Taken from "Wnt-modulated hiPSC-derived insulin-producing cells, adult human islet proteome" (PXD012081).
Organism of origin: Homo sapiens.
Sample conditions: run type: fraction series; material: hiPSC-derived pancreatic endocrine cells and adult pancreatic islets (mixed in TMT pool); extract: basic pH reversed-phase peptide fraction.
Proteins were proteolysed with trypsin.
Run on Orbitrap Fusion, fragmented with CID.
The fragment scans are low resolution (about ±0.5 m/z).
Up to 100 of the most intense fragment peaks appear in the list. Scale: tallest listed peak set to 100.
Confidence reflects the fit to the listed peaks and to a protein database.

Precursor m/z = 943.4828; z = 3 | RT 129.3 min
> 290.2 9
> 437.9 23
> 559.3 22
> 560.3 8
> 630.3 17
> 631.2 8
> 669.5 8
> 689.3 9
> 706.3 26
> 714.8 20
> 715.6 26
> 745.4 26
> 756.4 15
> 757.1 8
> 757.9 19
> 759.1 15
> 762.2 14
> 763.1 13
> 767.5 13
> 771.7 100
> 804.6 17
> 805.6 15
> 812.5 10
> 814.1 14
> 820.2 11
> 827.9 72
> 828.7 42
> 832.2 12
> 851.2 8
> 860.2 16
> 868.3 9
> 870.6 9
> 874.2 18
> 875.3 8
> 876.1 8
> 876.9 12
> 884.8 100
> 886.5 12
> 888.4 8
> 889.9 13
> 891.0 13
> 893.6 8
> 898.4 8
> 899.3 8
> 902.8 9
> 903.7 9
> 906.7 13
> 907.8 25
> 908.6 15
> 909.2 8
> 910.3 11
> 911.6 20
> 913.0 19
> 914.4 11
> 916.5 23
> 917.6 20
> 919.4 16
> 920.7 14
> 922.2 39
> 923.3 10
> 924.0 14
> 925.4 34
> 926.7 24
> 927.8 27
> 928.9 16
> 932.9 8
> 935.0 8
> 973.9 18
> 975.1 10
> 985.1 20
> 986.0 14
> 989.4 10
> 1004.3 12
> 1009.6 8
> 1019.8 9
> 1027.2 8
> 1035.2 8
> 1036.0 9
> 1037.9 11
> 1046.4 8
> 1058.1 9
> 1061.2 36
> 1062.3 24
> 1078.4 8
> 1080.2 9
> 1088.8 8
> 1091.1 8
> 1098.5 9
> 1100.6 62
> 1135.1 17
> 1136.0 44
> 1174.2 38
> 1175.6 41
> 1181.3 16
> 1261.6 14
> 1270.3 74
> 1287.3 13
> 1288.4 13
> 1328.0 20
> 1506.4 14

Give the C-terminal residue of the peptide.
R, that is, arginine.

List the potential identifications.
  (tmt)-RFPEDLAQQNLIISNTEAPGDDR, 0.99

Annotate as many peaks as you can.
y8 = 860.2; y10 = 1061.2; y11 = 1174.2; y12 = 1287.3; y14²⁺ = 757.9; b5 = 874.2; b10²⁺ = 714.8; b11²⁺ = 771.7; b12²⁺ = 827.9; b13²⁺ = 884.8; b14²⁺ = 927.8; b15²⁺ = 985.1; b18²⁺ = 1136.0; b21²⁺ = 1270.3; b3 or y6 = 630.3; y7 or b4 = 759.1; y19²⁺ or b16²⁺ = 1035.2; b5 M+1 = 875.3; y10 M+1 = 1062.3; y12 M+1 = 1288.4